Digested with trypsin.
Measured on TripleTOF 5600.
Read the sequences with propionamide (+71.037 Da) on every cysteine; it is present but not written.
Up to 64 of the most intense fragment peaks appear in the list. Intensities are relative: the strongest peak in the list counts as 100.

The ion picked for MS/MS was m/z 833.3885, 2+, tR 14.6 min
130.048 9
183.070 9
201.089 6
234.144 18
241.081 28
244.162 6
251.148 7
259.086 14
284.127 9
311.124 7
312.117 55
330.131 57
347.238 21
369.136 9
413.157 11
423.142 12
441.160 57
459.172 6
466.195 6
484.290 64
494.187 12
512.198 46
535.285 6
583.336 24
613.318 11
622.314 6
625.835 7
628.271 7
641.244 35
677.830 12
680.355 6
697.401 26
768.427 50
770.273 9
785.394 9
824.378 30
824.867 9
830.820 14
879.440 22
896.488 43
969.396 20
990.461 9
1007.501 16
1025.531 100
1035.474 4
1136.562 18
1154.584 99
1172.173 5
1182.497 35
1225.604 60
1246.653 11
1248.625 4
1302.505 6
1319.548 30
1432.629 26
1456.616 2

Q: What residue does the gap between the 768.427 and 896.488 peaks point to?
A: Delta = 128.061; match: glutamine (Q) (residue mass 128.059).

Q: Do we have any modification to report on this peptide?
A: Yes; cyclisation to pyroglutamate on the N-terminus.

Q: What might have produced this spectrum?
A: (pyro)-QAEEAEEQANVHLSK (high)

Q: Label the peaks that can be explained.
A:
234.14  y2
484.29  y4
697.40  y6
768.43  y7
896.49  y8
1025.53  y9
1154.58  y10
1225.60  y11
613.32  y11^2+
677.83  y12^2+
312.12  b3
441.16  b4
512.20  b5
641.24  b6
770.27  b7
969.40  b9
1182.50  b11
1319.55  b12
1432.63  b13
1136.56  y10-H2O
494.19  b5-H2O
1302.51  b12-NH3
284.13  a3
824.38  parent-H2O^2+
824.87  parent-NH3^2+
251.15  HL internal
330.13  AEE internal
459.17  EEAE internal

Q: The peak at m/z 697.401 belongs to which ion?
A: What appears at m/z 697.401 is y6, namely the last 6 residues (NVHLSK), charge 1+.

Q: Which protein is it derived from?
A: Myosin heavy chain, fast skeletal muscle (A0A8P4KBR8), residues 1876 to 1890; number of other genes with the same peptide: 15.

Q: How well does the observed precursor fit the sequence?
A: Taking 833.3894 as the calculated m/z, the error equals -1.0 ppm.

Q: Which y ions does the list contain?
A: y2, y4, y6, y7, y8, y9, y10, y11 and y12.